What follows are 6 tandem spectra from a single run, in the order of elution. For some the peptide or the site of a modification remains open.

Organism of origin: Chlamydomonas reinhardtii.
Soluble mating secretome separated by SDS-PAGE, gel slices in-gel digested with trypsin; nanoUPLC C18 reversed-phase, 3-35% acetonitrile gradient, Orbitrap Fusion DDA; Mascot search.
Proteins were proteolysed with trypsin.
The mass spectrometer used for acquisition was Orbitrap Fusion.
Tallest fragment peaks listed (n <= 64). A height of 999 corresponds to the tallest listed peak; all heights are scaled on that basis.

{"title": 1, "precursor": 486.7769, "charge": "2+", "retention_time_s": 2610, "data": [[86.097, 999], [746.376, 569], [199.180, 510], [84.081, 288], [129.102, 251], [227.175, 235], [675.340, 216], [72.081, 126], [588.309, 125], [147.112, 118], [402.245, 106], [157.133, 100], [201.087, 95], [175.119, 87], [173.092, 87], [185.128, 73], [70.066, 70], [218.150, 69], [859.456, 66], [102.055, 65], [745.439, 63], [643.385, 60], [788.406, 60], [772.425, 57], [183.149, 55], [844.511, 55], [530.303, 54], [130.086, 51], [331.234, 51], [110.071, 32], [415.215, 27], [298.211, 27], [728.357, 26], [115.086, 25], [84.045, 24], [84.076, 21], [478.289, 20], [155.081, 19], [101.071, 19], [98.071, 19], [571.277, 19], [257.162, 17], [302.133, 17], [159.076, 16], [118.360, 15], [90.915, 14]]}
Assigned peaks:
* 175.119 = y1 +R
* 402.245 = y4 +GAV
* 588.309 = y6 +GE
* 675.340 = y7 +S
* 746.376 = y8 +A
* 859.456 = y9 +L
* 227.175 = b2 +LL
* 298.211 = b3 +A
* 257.162 = y2-NH3
* 571.277 = y6-NH3
* 199.180 = a2
* 157.133 = internal LA-CO
* 159.076 = internal AS
* 185.128 = internal LA
* 72.081 = imm. V
* 84.045 = imm. E-H2O
* 86.097 = imm. L/I
* 102.055 = imm. E
Best candidate: LLASGEGAVR 95%
Mass error: -0.8 ppm; Measured neutral mass: 971.539 Da

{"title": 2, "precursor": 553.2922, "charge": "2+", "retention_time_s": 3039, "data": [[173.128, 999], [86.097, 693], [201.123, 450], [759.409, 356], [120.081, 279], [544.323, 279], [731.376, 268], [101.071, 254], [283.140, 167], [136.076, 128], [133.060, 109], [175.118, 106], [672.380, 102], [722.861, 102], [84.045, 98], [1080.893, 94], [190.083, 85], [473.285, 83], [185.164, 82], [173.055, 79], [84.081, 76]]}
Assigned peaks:
* 175.118 = y1 +R
* 473.285 = y5
* 544.323 = y6 +A
* 672.380 = y7 +Q
* 759.409 = y8 +S
* 84.045 = imm. Q-NH3
* 101.071 = imm. Q
* 120.081 = imm. F
Best candidate: AAGFSQAAAVGR 90%
Mass error: +2.0 ppm; Measured neutral mass: 1104.570 Da

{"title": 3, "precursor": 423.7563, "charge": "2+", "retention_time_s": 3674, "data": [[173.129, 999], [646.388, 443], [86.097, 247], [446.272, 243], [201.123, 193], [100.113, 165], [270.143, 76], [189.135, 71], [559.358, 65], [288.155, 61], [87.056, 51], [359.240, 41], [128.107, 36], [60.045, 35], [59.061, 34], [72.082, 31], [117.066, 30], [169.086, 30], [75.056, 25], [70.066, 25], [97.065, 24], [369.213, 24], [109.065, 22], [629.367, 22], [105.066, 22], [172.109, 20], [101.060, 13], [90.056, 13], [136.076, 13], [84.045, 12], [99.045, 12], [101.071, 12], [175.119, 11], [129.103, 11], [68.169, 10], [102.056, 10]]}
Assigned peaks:
* 175.119 = y1 +R
* 446.272 = y4 +LAS
* 559.358 = y5 +L
* 646.388 = y6 +S
* 201.123 = b2 +LS
* 288.155 = b3 +S
* 629.367 = y6-NH3
* 270.143 = b3-H2O
* 173.129 = a2
* 60.045 = imm. S
* 86.097 = imm. L/I
Best candidate: LSSLLASR 60%; alternatively another sequence or form 40%
Measured neutral mass: 845.498 Da

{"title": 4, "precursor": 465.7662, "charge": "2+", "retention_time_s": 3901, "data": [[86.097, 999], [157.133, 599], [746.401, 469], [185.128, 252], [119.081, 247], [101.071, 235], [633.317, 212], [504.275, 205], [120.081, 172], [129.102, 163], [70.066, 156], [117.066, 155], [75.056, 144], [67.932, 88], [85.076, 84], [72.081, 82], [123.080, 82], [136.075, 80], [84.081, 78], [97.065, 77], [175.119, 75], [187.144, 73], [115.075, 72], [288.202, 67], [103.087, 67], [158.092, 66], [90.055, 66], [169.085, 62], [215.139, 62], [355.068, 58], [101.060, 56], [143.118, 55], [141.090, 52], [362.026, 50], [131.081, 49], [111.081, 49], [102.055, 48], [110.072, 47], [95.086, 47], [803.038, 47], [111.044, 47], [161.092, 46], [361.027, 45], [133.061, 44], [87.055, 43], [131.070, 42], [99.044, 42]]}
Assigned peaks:
* 175.119 = y1 +R
* 288.202 = y2 +L
* 504.275 = y4 +SE
* 633.317 = y5 +E
* 746.401 = y6 +L
* 185.128 = b2 +AI
* 158.092 = y1-NH3
* 157.133 = a2
* 86.097 = imm. L/I
* 102.055 = imm. E
Best candidate: AILESELR 80%; alternatively another sequence or form 20%
Measured neutral mass: 929.518 Da

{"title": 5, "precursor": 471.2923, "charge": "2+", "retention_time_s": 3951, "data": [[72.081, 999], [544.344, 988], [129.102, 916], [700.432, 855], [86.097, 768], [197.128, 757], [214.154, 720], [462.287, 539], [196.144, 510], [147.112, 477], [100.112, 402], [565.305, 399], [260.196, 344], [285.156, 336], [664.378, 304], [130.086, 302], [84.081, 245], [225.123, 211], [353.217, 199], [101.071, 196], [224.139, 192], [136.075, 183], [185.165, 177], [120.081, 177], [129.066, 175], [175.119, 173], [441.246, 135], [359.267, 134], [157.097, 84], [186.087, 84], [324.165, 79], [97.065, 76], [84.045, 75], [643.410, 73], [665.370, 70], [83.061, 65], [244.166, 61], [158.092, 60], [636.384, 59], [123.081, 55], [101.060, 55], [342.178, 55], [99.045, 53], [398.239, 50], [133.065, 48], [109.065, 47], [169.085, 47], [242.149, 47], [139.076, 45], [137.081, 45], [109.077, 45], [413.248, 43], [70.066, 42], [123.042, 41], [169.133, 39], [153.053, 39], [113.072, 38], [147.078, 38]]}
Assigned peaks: no assignments
Best candidate: none found
Measured neutral mass: 940.570 Da

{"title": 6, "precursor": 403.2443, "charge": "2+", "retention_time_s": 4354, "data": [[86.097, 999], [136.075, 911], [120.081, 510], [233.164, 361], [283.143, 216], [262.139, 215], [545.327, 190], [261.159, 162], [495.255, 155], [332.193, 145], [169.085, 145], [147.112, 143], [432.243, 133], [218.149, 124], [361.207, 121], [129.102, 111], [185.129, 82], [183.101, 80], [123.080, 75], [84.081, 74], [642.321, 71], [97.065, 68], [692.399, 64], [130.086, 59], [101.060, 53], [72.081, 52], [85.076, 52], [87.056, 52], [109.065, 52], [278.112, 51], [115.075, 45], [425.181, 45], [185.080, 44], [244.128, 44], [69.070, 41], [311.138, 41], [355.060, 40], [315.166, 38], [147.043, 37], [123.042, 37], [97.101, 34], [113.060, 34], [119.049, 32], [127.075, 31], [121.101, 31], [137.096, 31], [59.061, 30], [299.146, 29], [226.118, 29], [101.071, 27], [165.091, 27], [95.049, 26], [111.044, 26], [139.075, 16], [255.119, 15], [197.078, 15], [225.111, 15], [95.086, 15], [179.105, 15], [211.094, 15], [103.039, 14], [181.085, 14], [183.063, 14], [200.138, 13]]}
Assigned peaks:
* 147.112 = y1 +K
* 262.139 = y2 +D
* 361.207 = y3 +V
* 432.243 = y4 +A
* 545.327 = y5 +L
* 692.399 = y6 +F
* 261.159 = b2 +IF
* 129.102 = y1-H2O
* 130.086 = y1-NH3
* 244.128 = y2-H2O
* 233.164 = a2
* 185.129 = internal LA
* 332.193 = internal FLA
* 72.081 = imm. V
* 84.081 = imm. K-NH3
* 86.097 = imm. L/I
* 120.081 = imm. F
Best candidate: IFLAVDK 95%
Mass error: -0.6 ppm; Measured neutral mass: 804.474 Da